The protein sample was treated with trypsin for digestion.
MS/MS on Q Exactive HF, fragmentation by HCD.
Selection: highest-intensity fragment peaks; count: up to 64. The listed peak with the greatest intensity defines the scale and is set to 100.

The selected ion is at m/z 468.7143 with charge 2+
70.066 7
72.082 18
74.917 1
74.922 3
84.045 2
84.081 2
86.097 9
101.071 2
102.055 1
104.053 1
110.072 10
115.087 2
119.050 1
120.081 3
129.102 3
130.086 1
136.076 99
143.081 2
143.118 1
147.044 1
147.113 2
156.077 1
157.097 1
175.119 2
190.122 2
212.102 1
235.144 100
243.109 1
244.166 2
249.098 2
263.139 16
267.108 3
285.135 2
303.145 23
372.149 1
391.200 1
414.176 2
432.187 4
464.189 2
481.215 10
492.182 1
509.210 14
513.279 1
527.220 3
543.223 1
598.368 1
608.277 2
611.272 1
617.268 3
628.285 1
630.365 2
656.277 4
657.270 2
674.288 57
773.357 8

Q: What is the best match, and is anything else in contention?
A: YVGGQEHF
P(correct): 99%

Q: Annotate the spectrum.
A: 72.082 is immonium V | 84.045 is immonium E-H2O | 101.071 is immonium Q | 102.055 is immonium E | 110.072 is immonium H | 120.081 is immonium F | 129.102 is internal VG-CO | 136.076 is immonium Y | 157.097 is internal VG | 235.144 is a2 | 243.109 is internal GGQ | 249.098 is internal EH-H2O | 263.139 is b2 | 267.108 is internal EH | 285.135 is y2-H2O | 303.145 is y2 | 372.149 is internal GGQE | 414.176 is y3-H2O | 432.187 is y3 | 543.223 is y4-NH3 | 617.268 is y5 | 656.277 is y6-H2O | 674.288 is y6 | 773.357 is y7

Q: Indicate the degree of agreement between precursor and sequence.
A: The calculated m/z comes out at 468.7141, for an error of +0.3 ppm.